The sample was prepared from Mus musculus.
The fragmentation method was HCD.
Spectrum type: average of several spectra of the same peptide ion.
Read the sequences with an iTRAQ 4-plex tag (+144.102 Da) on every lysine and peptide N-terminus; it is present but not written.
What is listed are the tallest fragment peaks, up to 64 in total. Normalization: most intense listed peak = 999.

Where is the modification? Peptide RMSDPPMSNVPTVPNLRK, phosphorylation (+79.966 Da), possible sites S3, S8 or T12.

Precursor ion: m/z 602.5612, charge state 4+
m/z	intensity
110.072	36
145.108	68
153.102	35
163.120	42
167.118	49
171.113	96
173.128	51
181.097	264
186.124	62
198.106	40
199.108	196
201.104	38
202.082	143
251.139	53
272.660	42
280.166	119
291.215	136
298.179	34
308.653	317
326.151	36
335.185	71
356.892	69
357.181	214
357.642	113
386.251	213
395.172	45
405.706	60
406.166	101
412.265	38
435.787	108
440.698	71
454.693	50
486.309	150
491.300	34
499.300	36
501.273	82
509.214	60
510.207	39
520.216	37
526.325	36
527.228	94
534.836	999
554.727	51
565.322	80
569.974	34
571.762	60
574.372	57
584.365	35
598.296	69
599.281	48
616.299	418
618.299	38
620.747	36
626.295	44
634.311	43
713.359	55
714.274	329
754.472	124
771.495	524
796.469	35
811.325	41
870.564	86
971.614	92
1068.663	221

What is seen for b4 2+ at 357.642, b5 2+ at 406.166 and b4 at 714.274 fits S3 and does not fit S8. The fragment evidence, y8 2+ at 534.836, b4 at 714.274 and y8 at 1068.663, agrees with S3 but not with T12. Assigned site S3: RMS(+79.97)DPPMSNVPTVPNLRK.

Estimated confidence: 99%
Fragment assignments: 145.108: whole tag | 171.113: int(PT-CO) | 181.097: int(PT-H2O) | 199.108: int(PT) | 202.082: int(SN) | 251.139: b3-H3PO4 2+ | 280.166: int(VPT-H2O) | 291.215: y1 | 298.179: int(VPT) | 308.653: b4-H3PO4 2+ | 326.151: int(PPM) | 356.892: y8 3+ | 357.181: b5-H3PO4 2+ | 357.642: b4 2+ | 386.251: y5 2+ | 405.706: b6-H3PO4 2+ | 406.166: b5 2+ | 435.787: y6 2+ | 454.693: b6 2+ | 486.309: y7 2+ | 501.273: b3-H3PO4 | 520.216: b7 2+ | 526.325: y8-NH3 2+ | 527.228: int(PPMSN) | 534.836: y8 2+ | 554.727: b8-H2O 2+ | 565.322: y14 3+ | 571.762: b9-H3PO4 2+ | 584.365: y9 2+ | 598.296: prec-NH3 4+ | 616.299: b4-H3PO4 | 620.747: b9 2+ | 626.295: int(PPMSNV) | 713.359: b5-H3PO4 | 714.274: b4 | 754.472: y5-NH3 | 771.495: y5 | 811.325: b5 | 870.564: y6 | 971.614: y7 | 1068.663: y8